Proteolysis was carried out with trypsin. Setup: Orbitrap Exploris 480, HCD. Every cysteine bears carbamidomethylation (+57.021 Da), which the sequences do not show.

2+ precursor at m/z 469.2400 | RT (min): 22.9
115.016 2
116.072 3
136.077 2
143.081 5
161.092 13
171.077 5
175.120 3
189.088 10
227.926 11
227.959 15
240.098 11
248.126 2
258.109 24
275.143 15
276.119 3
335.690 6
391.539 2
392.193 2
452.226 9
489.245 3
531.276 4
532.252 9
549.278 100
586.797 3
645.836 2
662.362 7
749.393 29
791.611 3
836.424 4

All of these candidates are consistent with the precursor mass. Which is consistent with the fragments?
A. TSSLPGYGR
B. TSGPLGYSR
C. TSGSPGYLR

A, which is TSSLPGYGR. Series b and y, matched ions: 9 for A, 4 for B and 4 for C.

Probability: 0.99
Fragment ions:
136.077 Y immonium
161.092 a(2)
171.077 b(2)-H2O
175.120 y(1)
189.088 b(2)
248.126 a(3)
258.109 b(3)-H2O
275.143 y(5)++
276.119 b(3)
452.226 y(4)
532.252 y(5)-NH3
549.278 y(5)
662.362 y(6)
749.393 y(7)
836.424 y(8)